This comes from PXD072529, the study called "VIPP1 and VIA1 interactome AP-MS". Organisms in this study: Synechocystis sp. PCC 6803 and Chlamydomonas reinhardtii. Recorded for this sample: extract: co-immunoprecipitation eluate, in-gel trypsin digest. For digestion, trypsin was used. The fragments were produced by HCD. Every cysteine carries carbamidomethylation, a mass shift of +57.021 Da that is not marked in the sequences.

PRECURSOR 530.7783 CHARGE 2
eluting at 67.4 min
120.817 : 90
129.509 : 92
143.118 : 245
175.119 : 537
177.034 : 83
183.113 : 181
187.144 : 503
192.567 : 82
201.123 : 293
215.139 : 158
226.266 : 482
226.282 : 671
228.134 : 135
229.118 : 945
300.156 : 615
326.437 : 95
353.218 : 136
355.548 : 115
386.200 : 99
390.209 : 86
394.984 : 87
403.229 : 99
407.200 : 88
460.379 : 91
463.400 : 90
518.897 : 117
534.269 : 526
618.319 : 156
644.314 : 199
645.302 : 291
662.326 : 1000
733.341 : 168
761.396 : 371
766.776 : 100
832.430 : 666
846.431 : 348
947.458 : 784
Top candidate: LDAVQMIDR
How sure: very high
Other possibilities: -
Modified residues: none | Formula: C44H77N13O15S | Precursor mass error: +3.5 ppm | Matched intensity: 61% | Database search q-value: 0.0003 | Protein: Uncharacterized protein (CHLRE_13g576400v5, A8HT91) | Residues: 72-80 | Measured neutral mass: 1059.542 Da | Residues the ladder does not order: I7-D8
Identified fragments:
120.817 : 90 (?)
129.509 : 92 (?)
143.118 : 245 (?)
175.119 : 537 (y1)
177.034 : 83 (?)
183.113 : 181 (?)
187.144 : 503 (?)
192.567 : 82 (?)
201.123 : 293 (a2)
215.139 : 158 (?)
226.266 : 482 (?)
226.282 : 671 (?)
228.134 : 135 (internal VQ)
229.118 : 945 (b2)
300.156 : 615 (b3)
326.437 : 95 (?)
353.218 : 136 (?)
355.548 : 115 (?)
386.200 : 99 (y3-NH3)
390.209 : 86 (?)
394.984 : 87 (?)
403.229 : 99 (y3)
407.200 : 88 (?)
460.379 : 91 (?)
463.400 : 90 (?)
518.897 : 117 (?)
534.269 : 526 (y4)
618.319 : 156 (?)
644.314 : 199 (y5-H2O)
645.302 : 291 (y5-NH3)
662.326 : 1000 (y5)
733.341 : 168 (?)
761.396 : 371 (y6)
766.776 : 100 (?)
832.430 : 666 (y7)
846.431 : 348 (?)
947.458 : 784 (y8)